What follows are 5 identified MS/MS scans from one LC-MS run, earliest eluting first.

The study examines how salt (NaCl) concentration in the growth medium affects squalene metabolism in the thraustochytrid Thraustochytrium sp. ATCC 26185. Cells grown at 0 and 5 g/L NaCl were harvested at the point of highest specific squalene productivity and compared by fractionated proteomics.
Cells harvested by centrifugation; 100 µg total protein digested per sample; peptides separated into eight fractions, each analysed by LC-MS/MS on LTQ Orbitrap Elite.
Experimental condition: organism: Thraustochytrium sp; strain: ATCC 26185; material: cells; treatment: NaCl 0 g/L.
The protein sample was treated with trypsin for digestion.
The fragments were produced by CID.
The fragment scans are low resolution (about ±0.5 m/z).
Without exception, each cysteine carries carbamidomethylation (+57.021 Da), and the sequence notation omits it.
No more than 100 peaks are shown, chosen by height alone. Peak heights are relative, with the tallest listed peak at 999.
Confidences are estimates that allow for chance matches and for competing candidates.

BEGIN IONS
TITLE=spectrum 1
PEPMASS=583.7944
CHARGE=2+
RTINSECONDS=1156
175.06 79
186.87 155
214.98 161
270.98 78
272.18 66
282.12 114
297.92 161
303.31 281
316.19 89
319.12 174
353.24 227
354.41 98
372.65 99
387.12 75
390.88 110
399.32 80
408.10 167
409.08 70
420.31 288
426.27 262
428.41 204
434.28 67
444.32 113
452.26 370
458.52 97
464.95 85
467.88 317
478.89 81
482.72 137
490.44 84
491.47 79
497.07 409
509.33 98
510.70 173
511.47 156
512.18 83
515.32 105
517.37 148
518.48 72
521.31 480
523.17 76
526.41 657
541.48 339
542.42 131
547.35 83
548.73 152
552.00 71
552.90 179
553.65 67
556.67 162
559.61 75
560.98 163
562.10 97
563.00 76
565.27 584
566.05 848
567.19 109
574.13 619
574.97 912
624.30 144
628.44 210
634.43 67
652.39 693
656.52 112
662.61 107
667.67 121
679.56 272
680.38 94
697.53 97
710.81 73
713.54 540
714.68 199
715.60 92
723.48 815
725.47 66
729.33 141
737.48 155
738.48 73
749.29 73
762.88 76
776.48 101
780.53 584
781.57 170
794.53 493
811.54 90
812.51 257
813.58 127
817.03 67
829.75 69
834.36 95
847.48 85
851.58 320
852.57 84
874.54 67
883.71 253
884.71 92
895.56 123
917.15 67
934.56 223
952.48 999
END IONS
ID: TLGTAAMTTSGR [secure]
Molecular formula: C46H83N15O18S
Precursor error: -1.6 ppm
Intensity explained: 30%
Backbone bonds with an ion: 9 of 11
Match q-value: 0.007
Assignments:
175.06	y1
319.12	y3
420.31	y4
426.27	b5-H2O
444.32	b5
515.32	b6
521.31	y5
574.97	precursor-H2O++
628.44	b7-H2O
634.43	y6-H2O
652.39	y6
723.48	y7
776.48	y8-H2O
794.53	y8
895.56	y9
934.56	y10-H2O
952.48	y10

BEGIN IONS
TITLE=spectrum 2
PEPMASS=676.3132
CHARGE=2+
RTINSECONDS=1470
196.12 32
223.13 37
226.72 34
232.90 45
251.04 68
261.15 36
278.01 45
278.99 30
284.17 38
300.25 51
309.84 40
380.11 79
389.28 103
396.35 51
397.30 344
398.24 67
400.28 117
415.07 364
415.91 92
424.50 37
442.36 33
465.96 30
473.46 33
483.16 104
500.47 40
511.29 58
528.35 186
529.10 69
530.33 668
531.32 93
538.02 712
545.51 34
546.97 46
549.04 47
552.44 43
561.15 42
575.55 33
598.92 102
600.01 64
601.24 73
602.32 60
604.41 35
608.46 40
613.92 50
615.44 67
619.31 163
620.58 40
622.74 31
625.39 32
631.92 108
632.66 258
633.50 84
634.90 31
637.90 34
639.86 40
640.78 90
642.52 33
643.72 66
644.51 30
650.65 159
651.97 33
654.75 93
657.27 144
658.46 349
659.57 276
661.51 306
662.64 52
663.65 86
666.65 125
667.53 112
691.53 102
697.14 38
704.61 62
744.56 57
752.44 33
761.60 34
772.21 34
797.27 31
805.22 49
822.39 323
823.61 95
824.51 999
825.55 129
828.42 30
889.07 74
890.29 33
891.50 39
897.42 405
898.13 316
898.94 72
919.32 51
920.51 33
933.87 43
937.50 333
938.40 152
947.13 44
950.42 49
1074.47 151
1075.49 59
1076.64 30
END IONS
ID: NYHIYMPSNGR [secure]
Molecular formula: C59H86N18O17S
Precursor error: -1.5 ppm
Intensity explained: 48%
Backbone bonds with an ion: 6 of 10
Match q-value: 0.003
Assignments:
261.15	b2-NH3
397.30	b3-H2O
415.07	b3
415.91	b3 isotope
511.29	b4-NH3
528.35	b4
530.33	y5
531.32	y5 isotope
538.02	y9++
619.31	y10++
661.51	y6
662.64	y6 isotope
691.53	b5
822.39	b6
824.51	y7
825.55	y7 isotope
937.50	y8
938.40	y8 isotope
1074.47	y9
1075.49	y9 isotope

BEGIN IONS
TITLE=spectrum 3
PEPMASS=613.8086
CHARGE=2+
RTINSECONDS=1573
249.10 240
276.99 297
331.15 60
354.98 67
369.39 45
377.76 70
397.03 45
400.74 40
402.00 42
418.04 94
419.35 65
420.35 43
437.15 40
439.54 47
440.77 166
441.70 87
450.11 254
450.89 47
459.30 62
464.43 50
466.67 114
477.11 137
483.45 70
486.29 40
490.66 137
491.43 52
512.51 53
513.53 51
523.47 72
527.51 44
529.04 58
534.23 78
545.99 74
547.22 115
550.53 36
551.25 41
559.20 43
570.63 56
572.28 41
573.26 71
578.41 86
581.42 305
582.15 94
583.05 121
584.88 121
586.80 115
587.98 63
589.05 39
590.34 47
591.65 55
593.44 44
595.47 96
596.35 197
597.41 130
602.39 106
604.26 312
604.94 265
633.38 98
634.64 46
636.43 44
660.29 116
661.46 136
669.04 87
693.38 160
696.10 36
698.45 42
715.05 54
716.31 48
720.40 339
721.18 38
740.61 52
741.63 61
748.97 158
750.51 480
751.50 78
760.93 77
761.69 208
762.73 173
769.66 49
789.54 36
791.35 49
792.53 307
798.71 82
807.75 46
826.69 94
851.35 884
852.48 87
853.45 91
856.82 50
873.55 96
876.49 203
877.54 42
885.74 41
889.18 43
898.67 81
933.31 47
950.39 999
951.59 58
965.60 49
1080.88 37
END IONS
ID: YLVTGGADMTAK [probable]
Molecular formula: C53H87N13O18S
Precursor error: +1.1 ppm
Intensity explained: 37%
Backbone bonds with an ion: 5 of 11
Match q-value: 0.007
Assignments:
249.10	a2
276.99	b2
450.11	y4
459.30	b4-H2O
477.11	b4
534.23	b5
547.22	y5-H2O
573.26	b6-H2O
604.94	precursor-H2O++
693.38	y7
750.51	y8
751.50	y8 isotope
851.35	y9
852.48	y9 isotope
950.39	y10
951.59	y10 isotope

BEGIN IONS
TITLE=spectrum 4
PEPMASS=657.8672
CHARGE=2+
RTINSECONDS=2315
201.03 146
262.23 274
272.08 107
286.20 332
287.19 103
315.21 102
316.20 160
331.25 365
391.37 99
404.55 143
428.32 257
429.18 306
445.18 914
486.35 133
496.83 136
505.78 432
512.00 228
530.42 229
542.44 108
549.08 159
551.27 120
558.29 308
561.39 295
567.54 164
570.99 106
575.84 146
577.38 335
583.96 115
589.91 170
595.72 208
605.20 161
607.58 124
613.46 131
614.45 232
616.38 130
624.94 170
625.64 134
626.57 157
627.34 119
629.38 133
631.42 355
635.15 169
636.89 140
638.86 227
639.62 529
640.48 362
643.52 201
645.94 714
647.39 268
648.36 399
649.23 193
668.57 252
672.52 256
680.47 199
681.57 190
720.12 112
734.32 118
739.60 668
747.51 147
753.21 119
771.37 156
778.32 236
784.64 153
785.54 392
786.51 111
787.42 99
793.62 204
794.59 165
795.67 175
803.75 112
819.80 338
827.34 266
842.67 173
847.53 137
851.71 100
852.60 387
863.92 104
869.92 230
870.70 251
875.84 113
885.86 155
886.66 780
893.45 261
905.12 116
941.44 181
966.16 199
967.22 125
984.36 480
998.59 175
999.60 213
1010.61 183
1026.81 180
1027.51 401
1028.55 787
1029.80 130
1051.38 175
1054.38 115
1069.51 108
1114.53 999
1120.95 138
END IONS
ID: TVDITINLNPSK [secure]
Molecular formula: C57H99N15O20
Precursor error: +0.6 ppm
Intensity explained: 24%
Backbone bonds with an ion: 8 of 11
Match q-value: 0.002
Assignments:
201.03	b2
316.20	b3
331.25	y3
429.18	b4
445.18	y4
530.42	b5
558.29	y5
672.52	y6
785.54	y7
786.51	y7 isotope
886.66	y8
984.36	b9
999.60	y9
1114.53	y10

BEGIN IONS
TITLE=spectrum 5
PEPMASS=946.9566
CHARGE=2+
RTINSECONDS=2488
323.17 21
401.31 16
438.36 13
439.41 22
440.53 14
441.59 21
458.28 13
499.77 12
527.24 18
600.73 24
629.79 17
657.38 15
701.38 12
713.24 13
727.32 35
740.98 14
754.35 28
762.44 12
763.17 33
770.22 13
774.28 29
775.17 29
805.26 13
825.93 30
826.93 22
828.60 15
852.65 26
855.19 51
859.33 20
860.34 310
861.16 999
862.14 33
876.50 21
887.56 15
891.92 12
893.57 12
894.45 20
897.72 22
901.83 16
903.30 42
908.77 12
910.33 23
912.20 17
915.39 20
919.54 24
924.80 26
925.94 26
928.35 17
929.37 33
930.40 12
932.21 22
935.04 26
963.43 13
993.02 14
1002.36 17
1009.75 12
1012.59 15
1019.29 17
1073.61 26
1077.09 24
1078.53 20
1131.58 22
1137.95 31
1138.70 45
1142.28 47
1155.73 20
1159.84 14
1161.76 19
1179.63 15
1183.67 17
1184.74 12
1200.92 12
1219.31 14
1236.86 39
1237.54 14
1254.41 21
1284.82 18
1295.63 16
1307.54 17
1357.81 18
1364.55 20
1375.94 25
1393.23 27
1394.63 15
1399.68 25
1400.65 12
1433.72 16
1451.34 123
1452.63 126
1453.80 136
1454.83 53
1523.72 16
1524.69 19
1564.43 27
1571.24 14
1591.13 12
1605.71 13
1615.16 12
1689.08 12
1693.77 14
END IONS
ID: KAELSGAYAFYCEDLR [probable]
Molecular formula: C84H125N21O27S
Precursor error: +11.2 ppm
Intensity explained: 15%
Backbone bonds with an ion: 5 of 15
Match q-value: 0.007
Assignments:
855.19	y6
860.34	b15++
1364.55	y11
1451.34	y12
1564.43	y13